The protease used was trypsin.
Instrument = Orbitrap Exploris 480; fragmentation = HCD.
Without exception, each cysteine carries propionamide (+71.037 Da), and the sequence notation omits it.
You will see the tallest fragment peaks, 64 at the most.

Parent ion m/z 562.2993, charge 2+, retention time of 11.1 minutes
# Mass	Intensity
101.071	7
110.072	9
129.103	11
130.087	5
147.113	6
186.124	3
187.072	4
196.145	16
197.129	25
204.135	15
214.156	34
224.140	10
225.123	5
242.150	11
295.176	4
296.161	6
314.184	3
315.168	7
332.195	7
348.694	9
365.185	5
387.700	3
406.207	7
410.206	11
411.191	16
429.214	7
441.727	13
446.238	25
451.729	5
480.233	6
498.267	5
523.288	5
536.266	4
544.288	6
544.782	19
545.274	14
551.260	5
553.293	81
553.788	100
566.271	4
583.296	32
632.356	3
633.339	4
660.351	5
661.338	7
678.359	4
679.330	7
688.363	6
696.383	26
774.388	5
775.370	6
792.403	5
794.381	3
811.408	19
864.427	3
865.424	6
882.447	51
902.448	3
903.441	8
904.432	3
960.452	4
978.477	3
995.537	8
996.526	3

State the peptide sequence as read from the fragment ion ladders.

Precursor at m/z 562.2993 and 2+, hence neutral mass 1122.584 Da.

y ladder, read from the C-terminal end, beginning with water plus a proton (19.018):
y1 147.113: +128.095 = K
y2 204.135: +57.022 = G
y3 332.195: +128.060 = Q
y4 446.238: +114.043 = N
y5 583.296: +137.058 = H
y6 696.383: +113.087 = L/I
y7 811.408: +115.025 = D
y8 882.447: +71.039 = A
y9 995.537: +113.090 = L/I
Beyond the last y ion, up to the whole peptide (MH+): 128.05 = Q

b-ion series, N-terminus onward, starting at 1.007 (a proton):
b2 242.150: +241.143 = possibly L/I + Q
b(n) 678.359: +436.209 = a gap, not read here
b(n) 792.403: +114.044 = N
Subtract the last b ion from the whole peptide (MH+, less water): 313.18 = a gap, not read here

Calculated mass 1122.578 Da; matched peptide QLADLHNQGK. The steps do not tell L from I, so the letters chosen there are not shown by the ladders.

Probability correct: 99%
Fragment assignments: 553.788 -> p-17^2 | 553.293 -> p-18^2 | 882.447 -> y_8 | 214.156 -> a_2 | 583.296 -> y_5 | 696.383 -> y_6 | 446.238 -> y_4 | 811.408 -> y_7 | 411.191 -> b_4-17 | 204.135 -> y_2 | 441.727 -> y_8^2 | 410.206 -> b_4-18 | 129.103 -> y_1-18 | 242.150 -> b_2 | 224.140 -> b_2-18 | 110.072 -> H immonium | 348.694 -> y_6^2 | 903.441 -> b_8-17 | 995.537 -> y_9 | 101.071 -> a_1 | 429.214 -> y_4-17 | 315.168 -> y_3-17 | 661.338 -> b_6-17 | 332.195 -> y_3 | 406.207 -> y_7^2 | 147.113 -> y_1 | 865.424 -> y_8-17 | 775.370 -> b_7-17 | 296.161 -> b_3-17 | 225.123 -> b_2-17 | 792.403 -> b_7 | 498.267 -> y_9^2 | 660.351 -> b_6-18 | 451.729 -> b_8-18^2 | 130.087 -> y_1-17 | 774.388 -> b_7-18 | 523.288 -> b_5-18 | 295.176 -> b_3-18 | 566.271 -> y_5-17 | 960.452 -> b_9-17 | 187.072 -> int(AD) | 678.359 -> b_6 | 186.124 -> y_2-18 | 902.448 -> b_8-18 | 794.381 -> y_7-17 | 864.427 -> y_8-18 | 314.184 -> y_3-18 | 387.700 -> b_7-18^2